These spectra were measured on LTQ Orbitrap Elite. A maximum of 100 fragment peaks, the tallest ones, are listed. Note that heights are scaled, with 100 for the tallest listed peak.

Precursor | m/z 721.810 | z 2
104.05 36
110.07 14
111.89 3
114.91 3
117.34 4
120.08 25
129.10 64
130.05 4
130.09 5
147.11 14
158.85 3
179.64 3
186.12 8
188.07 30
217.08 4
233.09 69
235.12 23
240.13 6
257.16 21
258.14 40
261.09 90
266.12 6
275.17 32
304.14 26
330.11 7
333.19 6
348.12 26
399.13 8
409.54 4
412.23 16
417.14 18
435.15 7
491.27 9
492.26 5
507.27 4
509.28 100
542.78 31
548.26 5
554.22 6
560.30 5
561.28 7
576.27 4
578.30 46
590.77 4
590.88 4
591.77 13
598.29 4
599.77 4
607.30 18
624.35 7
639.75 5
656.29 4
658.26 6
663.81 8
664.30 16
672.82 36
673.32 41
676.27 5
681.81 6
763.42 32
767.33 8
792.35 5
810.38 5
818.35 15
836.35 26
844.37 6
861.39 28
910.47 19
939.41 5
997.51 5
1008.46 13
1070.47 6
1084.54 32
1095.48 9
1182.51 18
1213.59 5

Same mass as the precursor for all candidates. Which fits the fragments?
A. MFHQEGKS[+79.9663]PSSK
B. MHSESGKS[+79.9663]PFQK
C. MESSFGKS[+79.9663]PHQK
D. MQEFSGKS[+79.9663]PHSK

The answer is C.

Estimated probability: 99%
Fragment matches:
* 104.05 = imm M
* 110.07 = imm H
* 120.08 = imm F
* 129.10 = y1-H2O
* 130.09 = y1-NH3
* 147.11 = y1
* 186.12 = GK internal
* 217.08 = ES internal
* 233.09 = a2
* 235.12 = PH internal
* 257.16 = y2-H2O
* 258.14 = y2-NH3
* 261.09 = b2
* 266.12 = HQ internal
* 275.17 = y2
* 330.11 = b3-H2O
* 333.19 = FGK internal
* 348.12 = b3
* 412.23 = y3
* 417.14 = b4-H2O
* 435.15 = b4
* 491.27 = y4-H2O
* 492.26 = y4-NH3
* 509.28 = y4
* 542.78 = y10-H3PO4²⁺
* 548.26 = y9²⁺
* 578.30 = y5-H3PO4
* 591.77 = y10²⁺
* 599.77 = b11-H3PO4²⁺
* 607.30 = y11-H3PO4²⁺
* 639.75 = b11-H2O²⁺
* 656.29 = y11²⁺
* 658.26 = y5-H2O
* 672.82 = precursor-H3PO4²⁺
* 673.32 = precursor-H3PO4²⁺+i
* 676.27 = y5
* 763.42 = y7-H3PO4
* 767.33 = b7
* 836.35 = b8-H3PO4
* 844.37 = y7-NH3
* 861.39 = y7
* 910.47 = y8-H3PO4
* 997.51 = y9-H3PO4
* 1008.46 = y8
* 1070.47 = b10-H3PO4
* 1084.54 = y10-H3PO4
* 1095.48 = y9
* 1182.51 = y10
* 1213.59 = y11-H3PO4